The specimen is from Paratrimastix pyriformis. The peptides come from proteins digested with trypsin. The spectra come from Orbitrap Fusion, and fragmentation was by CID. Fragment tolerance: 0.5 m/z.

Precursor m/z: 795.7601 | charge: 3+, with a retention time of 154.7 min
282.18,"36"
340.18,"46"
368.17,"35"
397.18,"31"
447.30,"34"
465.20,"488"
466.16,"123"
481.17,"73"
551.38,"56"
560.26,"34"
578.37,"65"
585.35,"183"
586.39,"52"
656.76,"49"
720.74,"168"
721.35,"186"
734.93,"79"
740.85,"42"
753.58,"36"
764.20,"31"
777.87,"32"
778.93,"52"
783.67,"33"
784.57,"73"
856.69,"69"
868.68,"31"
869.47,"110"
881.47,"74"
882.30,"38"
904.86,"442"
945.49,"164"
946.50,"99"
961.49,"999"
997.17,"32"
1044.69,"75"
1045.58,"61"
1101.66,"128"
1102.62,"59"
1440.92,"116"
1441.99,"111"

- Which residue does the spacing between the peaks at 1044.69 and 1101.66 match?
  Gap 56.97: glycine (G), residue mass 57.02.

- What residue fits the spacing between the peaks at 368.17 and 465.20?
  Gap: 97.03 | Match: proline (P) | Residue mass: 97.05

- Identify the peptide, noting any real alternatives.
  1. (+229.16)-NLQPAQYGPLEPAGAAIPTTF	firm, 99%

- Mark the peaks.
  m/z 368.17: y3
m/z 465.20: y4
m/z 578.37: y5
m/z 945.49: y10
m/z 585.35: b3
m/z 753.58: b5
m/z 881.47: b6
m/z 1044.69: b7
m/z 1101.66: b8
m/z 1440.92: b11
m/z 721.35: b11^2
m/z 904.86: b16^2
m/z 961.49: b17^2
m/z 447.30: y4-H2O
m/z 560.26: y5-H2O
m/z 466.16: y4 isotope
m/z 586.39: b3 isotope
m/z 882.30: b6 isotope
m/z 946.50: y10 isotope
m/z 1045.58: b7 isotope
m/z 1102.62: b8 isotope
m/z 1441.99: b11 isotope